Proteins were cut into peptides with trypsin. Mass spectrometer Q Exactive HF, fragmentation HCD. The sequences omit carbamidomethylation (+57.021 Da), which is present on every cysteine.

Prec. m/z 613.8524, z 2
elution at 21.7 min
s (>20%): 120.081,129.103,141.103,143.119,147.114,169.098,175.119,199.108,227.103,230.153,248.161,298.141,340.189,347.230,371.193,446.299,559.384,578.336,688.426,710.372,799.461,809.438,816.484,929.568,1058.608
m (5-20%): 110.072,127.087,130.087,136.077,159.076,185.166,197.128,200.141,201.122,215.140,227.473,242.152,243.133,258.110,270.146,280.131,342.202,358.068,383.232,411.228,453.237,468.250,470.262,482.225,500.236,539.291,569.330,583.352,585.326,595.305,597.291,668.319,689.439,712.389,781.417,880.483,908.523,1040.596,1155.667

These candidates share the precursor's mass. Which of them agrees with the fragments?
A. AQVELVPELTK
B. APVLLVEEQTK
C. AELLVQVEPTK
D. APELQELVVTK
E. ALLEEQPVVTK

D, namely APELQELVVTK. b and y ions matched to peaks: 4 for A, 6 for B, 4 for C, 18 for D and 8 for E.

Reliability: high
Peak identities: y(10)^2+ at 578.336, y(8) at 929.568, int. PE at 227.103, y(2) at 248.161, b(2) at 169.098, y(9) at 1058.608, y(7) at 816.484, b(3) at 298.141, a(2) at 141.103, int. PE-28 at 199.108, y(3) at 347.230, y(1) at 147.114, y(6) at 688.426, y(1)-18 at 129.103, int. ELQ at 371.193, y(7)-17 at 799.461, y(4) at 446.299, int. PELQEL at 710.372, int. PEL at 340.189, y(5) at 559.384, y(2)-18 at 230.153, int. PELQ at 468.250, int. PELQE at 597.291, y(10)-18^2+ at 569.330, y(1)-17 at 130.087, int. QELV at 470.262, b(7) at 781.417, int. EL-28 at 215.140, int. LQ at 242.152, b(8) at 880.483, a(4) at 383.232, b(6) at 668.319, int. VT at 201.122, int. QE at 258.110, int. EL at 243.133, y(10) at 1155.667, b(5) at 539.291, b(4) at 411.228, b(3)-18 at 280.131, y(9)-18 at 1040.596, a(3) at 270.146, int. ELV at 342.202, int. ELQE at 500.236